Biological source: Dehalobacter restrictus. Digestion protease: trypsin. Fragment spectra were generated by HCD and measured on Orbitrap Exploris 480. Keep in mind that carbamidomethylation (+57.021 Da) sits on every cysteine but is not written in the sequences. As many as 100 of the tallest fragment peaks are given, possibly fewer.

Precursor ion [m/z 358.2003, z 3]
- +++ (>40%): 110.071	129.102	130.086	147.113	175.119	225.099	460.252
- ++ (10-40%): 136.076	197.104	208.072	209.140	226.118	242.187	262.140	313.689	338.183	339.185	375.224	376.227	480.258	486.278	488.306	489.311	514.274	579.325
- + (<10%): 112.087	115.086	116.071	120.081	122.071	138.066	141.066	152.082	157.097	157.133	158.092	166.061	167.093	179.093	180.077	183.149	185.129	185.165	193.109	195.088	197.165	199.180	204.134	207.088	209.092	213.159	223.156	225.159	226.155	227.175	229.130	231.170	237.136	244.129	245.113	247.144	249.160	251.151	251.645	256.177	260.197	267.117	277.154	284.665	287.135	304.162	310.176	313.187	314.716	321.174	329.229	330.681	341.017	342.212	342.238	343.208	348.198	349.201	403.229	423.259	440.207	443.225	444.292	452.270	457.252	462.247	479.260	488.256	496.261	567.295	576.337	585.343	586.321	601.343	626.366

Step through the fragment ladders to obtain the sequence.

A precursor at m/z 358.2003 with charge 3+ means a neutral mass of 1071.579 Da.

y series, read from the C-terminus, beginning at water plus a proton (19.018):
y1 175.119: +156.101 = R
y2 304.162: +129.043 = E
y3 403.229: +99.067 = V
y4 460.252: +57.023 = G
What is left from the last y ion to MH+: 612.33 = an unresolved gap

b ions in order from the N-terminus, measured from a proton (1.007):
b2 256.177: +255.170 = possibly R + V (order not shown)
b3 343.208: +87.031 = S
b4 457.252: +114.044 = N
b5 514.274: +57.022 = G

Given the precursor mass, the b ion at 514.274 and the y ion at 460.252 break bonds that are 99.07 apart: V

These steps get as far as <255.170>SNGVGVER, leaving the gaps open.

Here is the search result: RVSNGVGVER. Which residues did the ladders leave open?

255.170: RV, 255.170 by calculation
Whole peptide: calculated 1071.579 Da, measured 1071.579.

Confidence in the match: firm, 99%
Ion assignments: {"y1": 175.119, "y4": 460.252, "b5": 514.274, "a5": 486.278, "b2-NH3++": 120.081, "y2": 304.162, "immonium R-NH3": 112.087, "y1-NH3": 158.092, "b4++": 229.130, "b3": 343.208, "b4": 457.252, "y4-NH3": 443.225, "b5-H2O": 496.261, "y2-NH3": 287.135, "b2": 256.177, "y3": 403.229}